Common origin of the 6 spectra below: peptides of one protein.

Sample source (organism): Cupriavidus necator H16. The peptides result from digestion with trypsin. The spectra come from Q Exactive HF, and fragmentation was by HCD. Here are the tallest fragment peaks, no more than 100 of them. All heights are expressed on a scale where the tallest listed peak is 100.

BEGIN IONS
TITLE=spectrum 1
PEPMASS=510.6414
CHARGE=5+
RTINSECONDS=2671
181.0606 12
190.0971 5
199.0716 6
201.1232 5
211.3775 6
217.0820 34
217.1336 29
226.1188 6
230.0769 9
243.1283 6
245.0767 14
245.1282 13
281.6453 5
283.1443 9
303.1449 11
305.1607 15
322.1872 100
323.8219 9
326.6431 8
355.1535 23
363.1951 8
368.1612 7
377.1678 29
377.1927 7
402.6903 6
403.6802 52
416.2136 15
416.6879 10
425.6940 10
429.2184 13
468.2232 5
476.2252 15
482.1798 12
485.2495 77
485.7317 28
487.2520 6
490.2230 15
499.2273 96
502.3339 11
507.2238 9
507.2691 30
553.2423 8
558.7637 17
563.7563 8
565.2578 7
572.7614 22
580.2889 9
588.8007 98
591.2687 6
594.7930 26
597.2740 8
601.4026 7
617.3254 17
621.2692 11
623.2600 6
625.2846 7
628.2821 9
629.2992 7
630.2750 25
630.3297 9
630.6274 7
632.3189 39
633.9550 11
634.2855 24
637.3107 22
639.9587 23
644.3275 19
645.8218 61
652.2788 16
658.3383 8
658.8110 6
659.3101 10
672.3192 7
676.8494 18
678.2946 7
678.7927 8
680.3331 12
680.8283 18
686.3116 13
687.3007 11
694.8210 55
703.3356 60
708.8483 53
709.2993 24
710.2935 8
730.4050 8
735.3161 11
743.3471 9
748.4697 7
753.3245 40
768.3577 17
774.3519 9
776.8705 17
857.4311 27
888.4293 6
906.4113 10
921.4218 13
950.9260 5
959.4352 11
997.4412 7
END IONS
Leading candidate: DEGGRHTPFFN[+0.9840]NYRPQFYFR [near certain, 98%]
Interpreted peaks: 322.1872 y2, 485.2495 y3, 243.1283 y3++, 632.3189 y4, 857.4311 y6, 429.2184 y6++, 507.2691 y7++, 588.8007 y8++, 645.8218 y9++, 703.3356 y10++, 776.8705 y11++, 245.0767 b2, 652.2788 b6, 326.6431 b6++, 753.3245 b7, 377.1678 b7++, 425.6940 b8++, 997.4412 b9, 499.2273 b9++, 572.7614 b10++, 630.2750 b11++, 687.3007 b12++, 597.2740 b15+++, 959.4352 b16++, 639.9587 b16+++, 305.1607 y2-NH3, 468.2232 y3-NH3, 580.2889 y8-NH3++, 637.3107 y9-NH3++, 694.8210 y10-NH3++, 768.3577 y11-NH3++, 735.3161 b7-H2O, 368.1612 b7-H2O++, 416.6879 b8-H2O++, 490.2230 b9-H2O++, 563.7563 b10-H2O++, 621.2692 b11-H2O++, 678.2946 b12-H2O++, 950.9260 b16-NH3++, 217.0820 a2, 217.1336 int(PF-CO), 226.1188 int(PQ), 230.0769 int(N[+0.9840]N), 245.1282 int(PF), 507.2238 int(PFFN[+0.9840]), 678.7927 b12-H2O++ 13C

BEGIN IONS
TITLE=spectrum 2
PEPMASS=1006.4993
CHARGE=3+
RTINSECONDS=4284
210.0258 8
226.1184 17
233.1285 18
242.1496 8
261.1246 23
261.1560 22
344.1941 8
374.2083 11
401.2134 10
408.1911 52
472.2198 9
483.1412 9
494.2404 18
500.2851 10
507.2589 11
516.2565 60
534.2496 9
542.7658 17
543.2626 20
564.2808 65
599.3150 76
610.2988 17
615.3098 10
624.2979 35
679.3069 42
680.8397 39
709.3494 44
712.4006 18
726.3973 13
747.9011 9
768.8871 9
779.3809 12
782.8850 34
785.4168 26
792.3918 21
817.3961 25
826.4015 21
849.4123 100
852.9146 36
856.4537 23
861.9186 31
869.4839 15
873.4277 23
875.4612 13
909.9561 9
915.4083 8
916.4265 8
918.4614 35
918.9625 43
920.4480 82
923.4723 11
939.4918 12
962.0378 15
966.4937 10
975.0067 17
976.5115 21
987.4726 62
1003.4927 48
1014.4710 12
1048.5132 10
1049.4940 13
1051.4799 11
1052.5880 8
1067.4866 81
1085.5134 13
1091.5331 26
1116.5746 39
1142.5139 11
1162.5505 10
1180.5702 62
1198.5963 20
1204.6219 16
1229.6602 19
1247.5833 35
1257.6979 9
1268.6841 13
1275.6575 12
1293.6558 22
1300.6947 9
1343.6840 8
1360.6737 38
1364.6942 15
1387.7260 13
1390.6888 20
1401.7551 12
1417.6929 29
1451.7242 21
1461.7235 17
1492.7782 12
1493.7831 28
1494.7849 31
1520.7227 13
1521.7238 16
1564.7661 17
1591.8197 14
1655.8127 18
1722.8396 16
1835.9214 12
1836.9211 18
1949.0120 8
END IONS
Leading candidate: EGDKGELGEVAIMNLADALDTYIPTPER [near certain, 99%]
Interpreted peaks: 401.2134 y3, 599.3150 y5, 712.4006 y6, 875.4612 y7, 976.5115 y8, 1091.5331 y9, 1204.6219 y10, 1275.6575 y11, 1390.6888 y12, 1461.7235 y13, 1116.5746 y20++, 915.4083 b9, 1014.4710 b10, 1085.5134 b11, 543.2626 b11++, 1198.5963 b12, 534.2496 b11-H2O++, 374.2083 int(YIP)

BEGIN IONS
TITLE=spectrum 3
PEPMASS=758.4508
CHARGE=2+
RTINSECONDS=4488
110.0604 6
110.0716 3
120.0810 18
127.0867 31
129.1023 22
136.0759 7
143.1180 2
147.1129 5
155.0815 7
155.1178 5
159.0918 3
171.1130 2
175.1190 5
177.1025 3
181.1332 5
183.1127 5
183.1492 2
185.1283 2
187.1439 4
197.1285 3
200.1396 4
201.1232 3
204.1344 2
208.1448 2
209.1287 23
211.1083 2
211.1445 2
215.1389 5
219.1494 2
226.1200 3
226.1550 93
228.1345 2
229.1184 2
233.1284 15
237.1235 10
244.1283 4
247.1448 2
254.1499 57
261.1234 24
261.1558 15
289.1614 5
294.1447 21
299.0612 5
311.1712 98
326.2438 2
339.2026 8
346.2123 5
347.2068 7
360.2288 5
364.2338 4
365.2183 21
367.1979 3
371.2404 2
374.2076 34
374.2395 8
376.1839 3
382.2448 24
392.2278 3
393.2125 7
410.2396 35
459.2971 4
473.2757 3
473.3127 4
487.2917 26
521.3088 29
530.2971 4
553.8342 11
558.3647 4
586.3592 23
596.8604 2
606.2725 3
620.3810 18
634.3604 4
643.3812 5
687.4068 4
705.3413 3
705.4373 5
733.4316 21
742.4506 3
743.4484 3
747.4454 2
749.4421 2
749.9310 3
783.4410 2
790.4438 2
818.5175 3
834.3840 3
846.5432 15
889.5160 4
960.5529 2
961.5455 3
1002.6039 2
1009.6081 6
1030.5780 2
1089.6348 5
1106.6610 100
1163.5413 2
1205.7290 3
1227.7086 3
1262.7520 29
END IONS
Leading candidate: [+26.0157]-QVGVPYIIVFLNK [very likely, 90%]
Interpreted peaks: 147.1129 y1, 261.1558 y2, 374.2395 y3, 521.3088 y4, 620.3810 y5, 846.5432 y7, 1009.6081 y8, 1106.6610 y9, 553.8342 y9++, 1205.7290 y10, 1262.7520 y11, 155.0815 b1, 254.1499 b2, 311.1712 b3, 410.2396 b4, 783.4410 b7, 129.1023 y1-H2O, 244.1283 y2-NH3, 1089.6348 y9-NH3, 237.1235 b2-NH3, 294.1447 b3-NH3, 392.2278 b4-H2O, 393.2125 b4-NH3, 127.0867 a1, 226.1550 a2, 382.2448 a4, 749.4421 precursor-H2O++, 749.9310 precursor-NH3++, 197.1285 int(VP), 200.1396 int(LN-CO), 219.1494 int(VF-CO), 228.1345 int(LN), 233.1284 int(PY-CO), 247.1448 int(VF), 261.1234 int(PY), 326.2438 int(IIV), 360.2288 int(IVF), 374.2076 int(PYI), 473.2757 int(VPYI), 473.3127 int(IIVF), 487.2917 int(PYII), 586.3592 int(PYIIV), 733.4316 int(PYIIVF), 120.0810 imm F, 136.0759 imm Y

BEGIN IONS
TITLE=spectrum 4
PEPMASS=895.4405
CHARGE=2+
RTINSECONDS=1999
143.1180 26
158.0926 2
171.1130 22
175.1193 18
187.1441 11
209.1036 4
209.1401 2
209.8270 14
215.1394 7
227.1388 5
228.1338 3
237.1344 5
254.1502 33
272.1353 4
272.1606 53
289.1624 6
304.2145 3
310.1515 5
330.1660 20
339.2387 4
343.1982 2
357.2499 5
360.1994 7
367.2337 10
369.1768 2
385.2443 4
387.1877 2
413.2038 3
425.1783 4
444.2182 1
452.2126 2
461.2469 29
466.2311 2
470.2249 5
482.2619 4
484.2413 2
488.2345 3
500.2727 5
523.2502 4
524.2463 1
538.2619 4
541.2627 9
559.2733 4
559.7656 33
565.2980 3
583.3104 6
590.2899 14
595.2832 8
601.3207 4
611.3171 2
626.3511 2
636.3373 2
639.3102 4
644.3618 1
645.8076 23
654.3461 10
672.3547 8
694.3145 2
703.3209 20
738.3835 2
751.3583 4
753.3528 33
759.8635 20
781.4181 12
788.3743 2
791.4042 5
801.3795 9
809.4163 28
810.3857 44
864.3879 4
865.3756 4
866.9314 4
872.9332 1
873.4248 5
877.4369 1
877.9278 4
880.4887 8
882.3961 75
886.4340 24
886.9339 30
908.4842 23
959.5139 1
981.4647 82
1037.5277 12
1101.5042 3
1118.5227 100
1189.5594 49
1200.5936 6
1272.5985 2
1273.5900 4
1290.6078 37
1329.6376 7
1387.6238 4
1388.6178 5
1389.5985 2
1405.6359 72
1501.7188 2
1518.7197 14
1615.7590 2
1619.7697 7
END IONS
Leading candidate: GITIN[+0.9840]TAHVEYETANR [near certain, 99%]
Interpreted peaks: 175.1193 y1, 289.1624 y2, 360.1994 y3, 461.2469 y4, 590.2899 y5, 753.3528 y6, 882.3961 y7, 981.4647 y8, 1118.5227 y9, 559.7656 y9++, 1189.5594 y10, 595.2832 y10++, 1290.6078 y11, 645.8076 y11++, 1405.6359 y12, 703.3209 y12++, 1518.7197 y13, 759.8635 y13++, 1619.7697 y14, 810.3857 y14++, 866.9314 y15++, 171.1130 b2, 272.1606 b3, 385.2443 b4, 500.2727 b5, 601.3207 b6, 672.3547 b7, 809.4163 b8, 908.4842 b9, 1037.5277 b10, 1200.5936 b11, 1329.6376 b12, 1501.7188 b14, 751.3583 b14++, 1615.7590 b15, 158.0926 y1-NH3, 272.1353 y2-NH3, 444.2182 y4-NH3, 864.3879 y7-H2O, 865.3756 y7-NH3, 1101.5042 y9-NH3, 1272.5985 y11-H2O, 1273.5900 y11-NH3, 1387.6238 y12-H2O, 1388.6178 y12-NH3, 694.3145 y12-H2O++, 801.3795 y14-H2O++, 254.1502 b3-H2O, 367.2337 b4-H2O, 482.2619 b5-H2O, 583.3104 b6-H2O, 654.3461 b7-H2O, 791.4042 b8-H2O, 143.1180 a2, 357.2499 a4, 644.3618 a7, 781.4181 a8, 880.4887 a9, 886.4340 precursor-H2O++, 886.9339 precursor-NH3++, 187.1441 int(IT-CO), 209.1036 int(AH), 209.1401 int(HV-CO), 215.1394 int(IT), 237.1344 int(HV), 310.1515 int(TAH), 330.1660 int(TIN[+0.9840]), 425.1783 int(N[+0.9840]TAH)

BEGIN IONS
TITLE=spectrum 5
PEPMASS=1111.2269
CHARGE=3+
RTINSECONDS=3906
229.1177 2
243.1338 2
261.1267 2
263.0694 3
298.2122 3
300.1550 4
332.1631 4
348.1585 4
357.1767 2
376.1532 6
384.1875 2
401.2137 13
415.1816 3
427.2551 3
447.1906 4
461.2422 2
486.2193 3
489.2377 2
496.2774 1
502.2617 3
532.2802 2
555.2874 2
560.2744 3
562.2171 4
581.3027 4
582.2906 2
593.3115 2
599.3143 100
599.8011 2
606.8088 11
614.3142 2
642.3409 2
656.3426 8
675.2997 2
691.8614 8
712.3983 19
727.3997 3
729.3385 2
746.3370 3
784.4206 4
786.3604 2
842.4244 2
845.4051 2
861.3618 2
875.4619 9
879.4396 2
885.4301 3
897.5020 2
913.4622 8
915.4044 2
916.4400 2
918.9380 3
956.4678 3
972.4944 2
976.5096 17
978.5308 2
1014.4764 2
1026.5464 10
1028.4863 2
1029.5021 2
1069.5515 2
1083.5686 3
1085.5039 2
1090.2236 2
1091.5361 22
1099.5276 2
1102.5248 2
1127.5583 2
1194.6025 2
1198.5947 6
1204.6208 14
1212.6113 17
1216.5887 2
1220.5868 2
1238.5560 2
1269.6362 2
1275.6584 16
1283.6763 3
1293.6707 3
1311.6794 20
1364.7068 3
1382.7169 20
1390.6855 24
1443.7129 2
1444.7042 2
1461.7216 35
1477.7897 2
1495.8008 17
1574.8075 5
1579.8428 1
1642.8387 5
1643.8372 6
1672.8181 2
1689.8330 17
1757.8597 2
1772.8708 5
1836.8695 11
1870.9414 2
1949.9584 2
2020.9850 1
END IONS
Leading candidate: LALEGDKGELGEVAIM[+15.9949]N[+0.9840]LADALDTYIPTPER [near certain, 99%]
Interpreted peaks: 401.2137 y3, 502.2617 y4, 712.3983 y6, 875.4619 y7, 976.5096 y8, 1091.5361 y9, 1204.6208 y10, 1275.6584 y11, 1390.6855 y12, 1461.7216 y13, 1574.8075 y14, 1689.8330 y15, 1836.8695 y16, 918.9380 y16++, 1949.9584 y17, 2020.9850 y18, 298.2122 b3, 427.2551 b4, 727.3997 b7, 784.4206 b8, 913.4622 b9, 1026.5464 b10, 1083.5686 b11, 1212.6113 b12, 606.8088 b12++, 1311.6794 b13, 656.3426 b13++, 1382.7169 b14, 691.8614 b14++, 1495.8008 b15, 1642.8387 b16, 1757.8597 b17, 879.4396 b17++, 1870.9414 b18, 384.1875 y3-NH3, 582.2906 y5-NH3, 1443.7129 y13-H2O, 1444.7042 y13-NH3, 1672.8181 y15-NH3, 1772.8708 y16-CH4SO, 1194.6025 b12-H2O, 1293.6707 b13-H2O, 1364.7068 b14-H2O, 1477.7897 b15-H2O, 1220.5868 b24-NH3++, 1283.6763 a13, 229.1177 int(EV), 243.1338 int(LE), 261.1267 int(IM[+15.9949]), 263.0694 int(M[+15.9949]N[+0.9840]), 300.1550 int(LEG), 332.1631 int(AIM[+15.9949]), 357.1767 int(GELG), 376.1532 int(IM[+15.9949]N[+0.9840]), 415.1816 int(LEGD), 447.1906 int(AIM[+15.9949]N[+0.9840]), 489.2377 int(IM[+15.9949]N[+0.9840]L), 1643.8372 b16 13C

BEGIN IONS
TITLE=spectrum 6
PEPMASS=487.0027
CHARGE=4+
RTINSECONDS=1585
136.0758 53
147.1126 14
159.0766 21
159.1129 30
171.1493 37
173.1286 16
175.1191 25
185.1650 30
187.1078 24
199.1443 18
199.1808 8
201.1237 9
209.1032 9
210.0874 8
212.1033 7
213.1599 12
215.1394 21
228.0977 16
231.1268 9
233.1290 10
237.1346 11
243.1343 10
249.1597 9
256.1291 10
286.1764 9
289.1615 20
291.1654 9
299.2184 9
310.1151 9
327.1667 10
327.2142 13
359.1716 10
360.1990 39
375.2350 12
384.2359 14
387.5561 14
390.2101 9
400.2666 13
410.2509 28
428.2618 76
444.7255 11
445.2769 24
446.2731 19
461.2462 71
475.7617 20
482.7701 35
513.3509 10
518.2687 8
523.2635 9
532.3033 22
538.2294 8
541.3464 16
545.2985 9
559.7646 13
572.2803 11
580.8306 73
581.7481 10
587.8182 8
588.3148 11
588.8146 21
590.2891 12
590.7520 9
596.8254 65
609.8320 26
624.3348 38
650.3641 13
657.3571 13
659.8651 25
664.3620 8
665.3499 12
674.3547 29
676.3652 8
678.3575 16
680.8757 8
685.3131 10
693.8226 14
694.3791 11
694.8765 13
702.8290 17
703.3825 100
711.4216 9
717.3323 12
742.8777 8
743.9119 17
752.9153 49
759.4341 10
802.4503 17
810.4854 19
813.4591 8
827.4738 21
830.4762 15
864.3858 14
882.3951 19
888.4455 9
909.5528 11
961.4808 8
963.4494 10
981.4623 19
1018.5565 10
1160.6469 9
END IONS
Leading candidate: RGITINTAHVEYETANR [near certain, 99%]
Interpreted peaks: 175.1191 y1, 289.1615 y2, 360.1990 y3, 461.2462 y4, 231.1268 y4++, 590.2891 y5, 882.3951 y7, 981.4623 y8, 559.7646 y9++, 702.8290 y12++, 327.2142 b3, 428.2618 b4, 541.3464 b5, 827.4738 b8, 482.7701 b9++, 532.3033 b10++, 596.8254 b11++, 678.3575 b12++, 742.8777 b13++, 572.2803 y5-H2O, 864.3858 y7-H2O, 963.4494 y8-H2O, 693.8226 y12-H2O++, 410.2509 b4-H2O, 587.8182 b11-H2O++, 588.3148 b11-NH3++, 299.2184 a3, 400.2666 a4, 513.3509 a5, 136.0758 imm Y

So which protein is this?
Elongation factor Tu (tuf1, Q0K5Z9).

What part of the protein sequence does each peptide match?
RGITINTAHVEYETANR (59-75), GITINTAHVEYETANR (60-75), QVGVPYIIVFLNK (125-137), LALEGDKGELGEVAIMNLADALDTYIPTPER (177-207), EGDKGELGEVAIMNLADALDTYIPTPER (180-207), DEGGRHTPFFNNYRPQFYFR (317-336).

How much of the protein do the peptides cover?
Sequence coverage is 20% (81 of 396 residues).